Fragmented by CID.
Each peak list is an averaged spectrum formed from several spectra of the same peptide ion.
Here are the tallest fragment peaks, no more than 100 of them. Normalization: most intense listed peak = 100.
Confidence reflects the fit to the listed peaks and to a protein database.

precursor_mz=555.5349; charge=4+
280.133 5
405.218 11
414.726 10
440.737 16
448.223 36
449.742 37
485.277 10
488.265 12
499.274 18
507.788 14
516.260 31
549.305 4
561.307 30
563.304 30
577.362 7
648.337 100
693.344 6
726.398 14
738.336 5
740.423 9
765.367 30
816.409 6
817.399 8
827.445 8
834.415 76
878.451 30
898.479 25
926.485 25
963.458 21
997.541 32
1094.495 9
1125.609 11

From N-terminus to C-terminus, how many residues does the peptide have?
Length: 19 residues.

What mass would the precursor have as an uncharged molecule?
From (m/z − 1.00728) × 4 we get 2218.110 Da.

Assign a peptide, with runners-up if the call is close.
{"AHAVHPITAVQMEWSLWSR": "firm"}

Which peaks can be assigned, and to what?
280.133: b3, 405.218: b8-H2O^2, 440.737: b9-H2O^2, 448.223: y3, 449.742: b9^2, 488.265: a5, 499.274: b10^2, 516.260: b5, 561.307: y4, 563.304: b11^2, 648.337: y5, 693.344: b13^2, 726.398: b7, 816.409: y6-H2O, 827.445: b8, 834.415: y6, 898.479: b9, 963.458: y7, 997.541: b10, 1094.495: y8, 1125.609: b11

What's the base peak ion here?
Peak at m/z 648.337, assigned y5: the last 5 residues (SLWSR), charge 1+.

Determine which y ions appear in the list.
y3, y4, y5, y6, y7 and y8.

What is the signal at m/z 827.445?
The peak at m/z 827.445 is the ion b8, which here means the first 8 residues (AHAVHPIT), charge 1+.

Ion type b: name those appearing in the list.
b3, b5, b7, b8, b9, b10, b11 and b13.